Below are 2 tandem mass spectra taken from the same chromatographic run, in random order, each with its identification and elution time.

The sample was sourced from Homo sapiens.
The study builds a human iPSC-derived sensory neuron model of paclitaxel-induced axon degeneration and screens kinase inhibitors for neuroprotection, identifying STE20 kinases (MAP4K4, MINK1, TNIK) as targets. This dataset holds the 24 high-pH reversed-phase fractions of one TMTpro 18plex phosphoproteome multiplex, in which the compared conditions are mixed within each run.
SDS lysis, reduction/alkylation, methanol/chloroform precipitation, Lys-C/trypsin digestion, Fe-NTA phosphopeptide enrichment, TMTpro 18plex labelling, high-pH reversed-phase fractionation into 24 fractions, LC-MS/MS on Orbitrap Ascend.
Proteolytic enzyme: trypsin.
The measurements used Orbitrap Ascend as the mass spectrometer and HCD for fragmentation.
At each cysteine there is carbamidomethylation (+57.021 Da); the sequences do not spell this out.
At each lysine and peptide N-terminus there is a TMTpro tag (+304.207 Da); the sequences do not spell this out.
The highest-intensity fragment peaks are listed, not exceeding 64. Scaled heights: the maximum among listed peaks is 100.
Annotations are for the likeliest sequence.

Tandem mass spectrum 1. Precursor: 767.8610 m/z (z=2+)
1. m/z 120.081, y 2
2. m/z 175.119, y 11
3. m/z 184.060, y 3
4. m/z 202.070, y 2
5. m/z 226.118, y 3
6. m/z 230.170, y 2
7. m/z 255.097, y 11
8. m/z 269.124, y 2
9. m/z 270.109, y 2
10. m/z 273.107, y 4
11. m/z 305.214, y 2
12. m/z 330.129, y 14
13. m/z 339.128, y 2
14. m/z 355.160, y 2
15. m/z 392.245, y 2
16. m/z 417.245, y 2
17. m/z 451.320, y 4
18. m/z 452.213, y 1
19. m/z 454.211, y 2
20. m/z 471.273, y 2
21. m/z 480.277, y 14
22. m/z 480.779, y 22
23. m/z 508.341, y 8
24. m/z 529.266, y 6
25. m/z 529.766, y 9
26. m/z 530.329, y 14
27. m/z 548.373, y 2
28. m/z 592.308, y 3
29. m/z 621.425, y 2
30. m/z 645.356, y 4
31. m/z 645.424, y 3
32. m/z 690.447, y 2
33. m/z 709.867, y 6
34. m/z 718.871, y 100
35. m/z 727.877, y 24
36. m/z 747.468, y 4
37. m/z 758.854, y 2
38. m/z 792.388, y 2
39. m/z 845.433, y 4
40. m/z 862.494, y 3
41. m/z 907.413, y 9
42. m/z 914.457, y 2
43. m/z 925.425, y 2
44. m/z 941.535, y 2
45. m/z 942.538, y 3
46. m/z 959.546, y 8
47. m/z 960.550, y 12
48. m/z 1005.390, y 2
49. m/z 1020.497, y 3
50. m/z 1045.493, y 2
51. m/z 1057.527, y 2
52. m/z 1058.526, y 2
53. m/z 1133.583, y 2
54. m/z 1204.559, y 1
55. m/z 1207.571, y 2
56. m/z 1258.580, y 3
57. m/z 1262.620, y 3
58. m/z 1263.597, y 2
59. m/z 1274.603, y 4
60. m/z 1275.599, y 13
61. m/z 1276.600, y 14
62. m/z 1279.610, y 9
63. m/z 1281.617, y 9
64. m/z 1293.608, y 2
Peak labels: 175.12 = y1 +R; 417.25 = y3 +LE; 530.33 = y4 +L; 645.36 = y5 +D; 845.43 = y7 +AE; 392.25 = b1 +S; 1005.39 = b6; 914.46 = y8-H3PO4; 1045.49 = y9-H3PO4; 592.31 = b3-H3PO4; 792.39 = b5-H3PO4; 907.41 = b6-H3PO4; 1020.50 = b7-H3PO4; 1133.58 = b8-H3PO4; 1262.62 = b9-H3PO4; 718.87 = precursor-H3PO4++; 758.85 = precursor-H2O++; 305.21 = tag ion
Match: SMS[+79.9663]AEDLLER
Confidence: confident
RT (min): 49.4

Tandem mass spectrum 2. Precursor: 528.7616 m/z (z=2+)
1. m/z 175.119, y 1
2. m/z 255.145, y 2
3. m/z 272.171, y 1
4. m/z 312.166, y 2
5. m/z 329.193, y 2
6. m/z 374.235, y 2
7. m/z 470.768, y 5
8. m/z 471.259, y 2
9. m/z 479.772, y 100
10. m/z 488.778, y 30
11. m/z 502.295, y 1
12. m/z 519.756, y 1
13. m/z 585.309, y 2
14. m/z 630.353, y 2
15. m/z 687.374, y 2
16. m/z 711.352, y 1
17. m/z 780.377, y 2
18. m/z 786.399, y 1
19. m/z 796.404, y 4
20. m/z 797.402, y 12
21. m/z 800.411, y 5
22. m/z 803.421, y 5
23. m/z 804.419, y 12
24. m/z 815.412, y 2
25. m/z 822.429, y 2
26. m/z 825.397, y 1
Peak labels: 175.12 = y1 +R; 272.17 = y2 +P; 329.19 = y3 +G; 255.15 = y2-NH3; 312.17 = y3-NH3; 502.30 = b3-H3PO4; 630.35 = b4-H3PO4; 687.37 = b5-H3PO4; 479.77 = precursor-H3PO4++; 519.76 = precursor-H2O++
Match: AGS[+79.9663]QGPR
Confidence: confident
RT (min): 18.9